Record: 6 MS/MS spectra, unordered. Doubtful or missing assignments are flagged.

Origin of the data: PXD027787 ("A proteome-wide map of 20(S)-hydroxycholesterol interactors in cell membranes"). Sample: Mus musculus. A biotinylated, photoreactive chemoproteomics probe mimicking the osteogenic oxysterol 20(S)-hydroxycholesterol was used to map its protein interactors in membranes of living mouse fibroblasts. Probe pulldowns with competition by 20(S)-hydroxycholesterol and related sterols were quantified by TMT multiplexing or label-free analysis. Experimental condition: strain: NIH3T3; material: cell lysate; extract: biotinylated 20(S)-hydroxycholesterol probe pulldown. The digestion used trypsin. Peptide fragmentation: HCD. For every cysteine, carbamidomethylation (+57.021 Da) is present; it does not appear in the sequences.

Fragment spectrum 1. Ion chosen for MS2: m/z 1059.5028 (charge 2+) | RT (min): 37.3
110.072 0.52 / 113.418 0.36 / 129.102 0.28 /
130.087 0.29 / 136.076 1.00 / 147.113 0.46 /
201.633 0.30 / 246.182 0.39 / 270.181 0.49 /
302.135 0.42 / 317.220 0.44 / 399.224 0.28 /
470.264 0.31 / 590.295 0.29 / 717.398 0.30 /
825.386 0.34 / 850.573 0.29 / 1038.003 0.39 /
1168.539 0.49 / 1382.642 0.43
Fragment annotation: immonium H at 110.072 | a1 at 129.102 | y1-NH3 at 130.087 | immonium Y at 136.076 | y1 at 147.113 | y2 at 246.182 | b2 at 270.181 | internal-VDS at 302.135 | y3 at 317.220 | b3 at 399.224 | b4 at 470.264 | y12 at 1382.642
Peptide matches:
- (+43.01)-LLEAHEEQNVDSYTEAVK 35%

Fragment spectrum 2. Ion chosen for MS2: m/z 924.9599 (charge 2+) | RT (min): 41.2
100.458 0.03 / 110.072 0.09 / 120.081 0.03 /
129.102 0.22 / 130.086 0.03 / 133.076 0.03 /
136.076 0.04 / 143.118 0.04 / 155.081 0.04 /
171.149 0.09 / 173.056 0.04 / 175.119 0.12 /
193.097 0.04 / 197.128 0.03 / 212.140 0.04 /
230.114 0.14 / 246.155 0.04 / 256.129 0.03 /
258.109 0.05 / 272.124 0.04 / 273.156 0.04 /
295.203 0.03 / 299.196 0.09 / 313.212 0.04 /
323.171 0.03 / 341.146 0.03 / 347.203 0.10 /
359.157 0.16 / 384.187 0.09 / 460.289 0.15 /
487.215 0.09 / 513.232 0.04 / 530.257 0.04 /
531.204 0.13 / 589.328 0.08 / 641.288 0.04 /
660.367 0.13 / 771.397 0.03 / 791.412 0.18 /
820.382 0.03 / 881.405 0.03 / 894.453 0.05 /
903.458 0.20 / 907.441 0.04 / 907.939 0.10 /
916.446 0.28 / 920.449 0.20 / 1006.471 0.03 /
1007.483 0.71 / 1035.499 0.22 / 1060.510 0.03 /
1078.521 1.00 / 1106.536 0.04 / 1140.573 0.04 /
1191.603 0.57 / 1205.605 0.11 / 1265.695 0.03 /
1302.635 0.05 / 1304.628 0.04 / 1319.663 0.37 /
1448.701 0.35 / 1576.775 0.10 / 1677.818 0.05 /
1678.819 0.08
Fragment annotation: y1 at 175.119 | internal-TQ at 230.114 | y2 at 246.155 | b2-NH3 at 256.129 | internal-QE at 258.109 | b2 at 273.156 | internal-TQE-H2O at 341.146 | y3 at 347.203 | internal-TQE at 359.157 | b3-NH3 at 384.187 | y4 at 460.289 | internal-TQEQ at 487.215 | b4-NH3 at 513.232 | b4 at 530.257 | y5 at 589.328 | b5-NH3 at 641.288 | y6 at 660.367 | b6 at 771.397 | y7 at 791.412 | p-NH3++ at 916.446 | y8 at 920.449 | y9 at 1007.483 | y10-H2O at 1060.510 | y10 at 1078.521 | y11 at 1191.603 | y12-NH3 at 1302.635 | y12 at 1319.663 | y13 at 1448.701 | y14 at 1576.775 | y15 at 1677.818 | y15 iso1 at 1678.819
Peptide matches:
- (+43.01)-KTQEQLASEMAELTAR 90%
Mods: carbamylation on the N-terminus
Cleavages seen: 15 of 15
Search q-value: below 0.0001
Protein: Moesin (Msn, P26041)

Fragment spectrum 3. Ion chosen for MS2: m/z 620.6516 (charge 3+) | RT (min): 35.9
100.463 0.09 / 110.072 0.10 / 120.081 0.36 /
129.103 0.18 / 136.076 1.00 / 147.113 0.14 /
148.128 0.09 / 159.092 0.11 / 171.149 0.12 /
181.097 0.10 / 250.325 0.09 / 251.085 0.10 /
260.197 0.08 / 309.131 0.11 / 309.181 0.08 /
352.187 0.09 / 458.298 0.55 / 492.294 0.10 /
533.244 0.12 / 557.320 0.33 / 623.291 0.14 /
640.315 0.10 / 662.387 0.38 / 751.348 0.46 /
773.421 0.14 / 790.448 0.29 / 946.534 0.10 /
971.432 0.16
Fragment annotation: immonium H at 110.072 | immonium F at 120.081 | y1-H2O at 129.103 | immonium Y at 136.076 | y1 at 147.113 | y2 at 260.197 | b2 at 309.131 | y4 at 458.298 | b6 at 623.291 | y6 at 662.387 | b7 at 751.348 | y7-NH3 at 773.421 | y7 at 790.448 | y9 at 946.534 | b9 at 971.432
Peptide matches:
- (+43.01)-HQSLGGQYGVQGFPTIK 85%
Mods: carbamylation on the N-terminus
Cleavages seen: 10 of 16
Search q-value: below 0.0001
Protein: Protein disulfide-isomerase A6 (Pdia6, Q922R8)

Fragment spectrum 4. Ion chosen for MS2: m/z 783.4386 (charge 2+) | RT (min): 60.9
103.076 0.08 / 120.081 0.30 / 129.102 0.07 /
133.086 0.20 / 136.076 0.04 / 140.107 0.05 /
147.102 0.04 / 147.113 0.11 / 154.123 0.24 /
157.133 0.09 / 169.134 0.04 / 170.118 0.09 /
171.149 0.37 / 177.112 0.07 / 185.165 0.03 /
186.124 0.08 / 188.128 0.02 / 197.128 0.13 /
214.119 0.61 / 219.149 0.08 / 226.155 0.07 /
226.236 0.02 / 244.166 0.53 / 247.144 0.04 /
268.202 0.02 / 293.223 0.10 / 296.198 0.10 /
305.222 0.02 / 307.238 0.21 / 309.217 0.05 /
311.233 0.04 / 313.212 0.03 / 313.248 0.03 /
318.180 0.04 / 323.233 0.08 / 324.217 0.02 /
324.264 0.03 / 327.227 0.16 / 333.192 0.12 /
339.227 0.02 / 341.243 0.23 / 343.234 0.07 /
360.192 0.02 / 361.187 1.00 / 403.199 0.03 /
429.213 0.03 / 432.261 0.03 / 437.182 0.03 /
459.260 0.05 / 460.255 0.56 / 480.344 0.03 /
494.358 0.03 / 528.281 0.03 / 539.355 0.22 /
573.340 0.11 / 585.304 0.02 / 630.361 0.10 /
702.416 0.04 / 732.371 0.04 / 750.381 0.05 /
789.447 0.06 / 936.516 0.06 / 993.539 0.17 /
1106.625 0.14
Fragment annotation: immonium F at 120.081 | y1-H2O at 129.102 | immonium Y at 136.076 | y1 at 147.113 | internal-PV-CO at 169.134 | a2 at 186.124 | internal-PV at 197.128 | b2 at 214.119 | internal-FV-CO at 219.149 | y2-H2O at 226.155 | y2 at 244.166 | internal-FV at 247.144 | internal-PVV at 296.198 | internal-IGF at 318.180 | a3 at 333.192 | y3 at 343.234 | internal-YPV at 360.192 | b3 at 361.187 | a4 at 432.261 | internal-YPVV at 459.260 | b4 at 460.255 | y5 at 539.355 | b5 at 573.340 | b6 at 630.361 | y6 at 702.416 | y7 at 789.447 | y8 at 936.516 | y9 at 993.539 | y10 at 1106.625
Peptide matches:
- (+43.01)-GIFVIGFSYPVVPK 90%
Mods: carbamylation on the N-terminus
Cleavages seen: 11 of 13
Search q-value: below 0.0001
Protein: 2-amino-3-ketobutyrate coenzyme A ligase, mitochondrial (Gcat, O88986)

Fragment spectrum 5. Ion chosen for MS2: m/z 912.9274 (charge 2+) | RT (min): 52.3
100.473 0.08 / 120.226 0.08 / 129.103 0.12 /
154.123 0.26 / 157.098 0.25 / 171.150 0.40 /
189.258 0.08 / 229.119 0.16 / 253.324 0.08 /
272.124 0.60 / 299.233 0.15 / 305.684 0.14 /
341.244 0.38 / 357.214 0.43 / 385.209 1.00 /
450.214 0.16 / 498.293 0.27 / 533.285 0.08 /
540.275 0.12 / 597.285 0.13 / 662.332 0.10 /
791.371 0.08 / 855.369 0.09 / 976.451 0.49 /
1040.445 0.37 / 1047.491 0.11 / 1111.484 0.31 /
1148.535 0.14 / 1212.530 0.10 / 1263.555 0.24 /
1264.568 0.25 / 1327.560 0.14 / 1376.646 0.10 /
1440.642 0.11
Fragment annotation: a1 at 129.103 | b1 at 157.098 | internal-DI at 229.119 | b2 at 272.124 | a3 at 357.214 | b3 at 385.209 | y4 at 450.214 | b4 at 498.293 | y5-CH4SO at 533.285 | y5 at 597.285 | y7-CH4SO at 791.371 | y7 at 855.369 | y9-CH4SO at 976.451 | y9 at 1040.445 | y10-CH4SO at 1047.491 | y10 at 1111.484 | y11-CH4SO at 1148.535 | y11 at 1212.530 | y12-CH4SO at 1263.555 | y12-CH4SO iso1 at 1264.568 | y12 at 1327.560 | y13-CH4SO at 1376.646 | y13 at 1440.642
Peptide matches:
- (+43.01)-LDILDTAGQEEFGAM(+15.99)R 90%
Mods: carbamylation on the N-terminus and oxidation on M15
Cleavages seen: 10 of 15
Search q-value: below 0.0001

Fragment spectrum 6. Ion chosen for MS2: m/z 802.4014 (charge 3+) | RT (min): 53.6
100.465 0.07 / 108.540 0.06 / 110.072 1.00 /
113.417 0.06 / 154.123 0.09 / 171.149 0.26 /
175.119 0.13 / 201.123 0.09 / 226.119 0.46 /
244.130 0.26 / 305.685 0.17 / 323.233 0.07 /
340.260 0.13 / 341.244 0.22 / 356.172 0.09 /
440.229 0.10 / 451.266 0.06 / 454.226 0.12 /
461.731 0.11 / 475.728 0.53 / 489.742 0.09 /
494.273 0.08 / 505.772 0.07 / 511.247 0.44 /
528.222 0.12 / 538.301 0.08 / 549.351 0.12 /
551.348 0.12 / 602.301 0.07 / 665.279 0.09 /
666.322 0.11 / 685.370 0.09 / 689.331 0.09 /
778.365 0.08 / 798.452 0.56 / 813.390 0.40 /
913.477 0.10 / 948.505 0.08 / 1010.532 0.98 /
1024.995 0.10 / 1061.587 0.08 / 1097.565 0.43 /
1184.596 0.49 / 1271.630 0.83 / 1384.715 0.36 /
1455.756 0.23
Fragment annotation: immonium H at 110.072 | y1 at 175.119 | internal-LS at 201.123 | b2-H2O at 226.119 | b2 at 244.130 | internal-FHA at 356.172 | y3 at 451.266 | b8++ at 475.728 | b4 at 494.273 | y8++ at 505.772 | b9++ at 511.247 | y4 at 538.301 | b11-H2O++ at 602.301 | b6 at 666.322 | y5 at 685.370 | b13-H2O++ at 689.331 | y6 at 798.452 | b7 at 813.390 | y7 at 913.477 | y8 at 1010.532 | y18++ at 1024.995 | y9 at 1097.565 | y10 at 1184.596 | y11 at 1271.630 | y12 at 1384.715 | y13 at 1455.756
Peptide matches:
- (+43.01)-SLLHGDFHALSSSPDLFSYIR 90%
Mods: carbamylation on the N-terminus
Cleavages seen: 17 of 20
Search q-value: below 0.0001
Protein: Amino acid transporter heavy chain SLC3A2 (Slc3a2, P10852)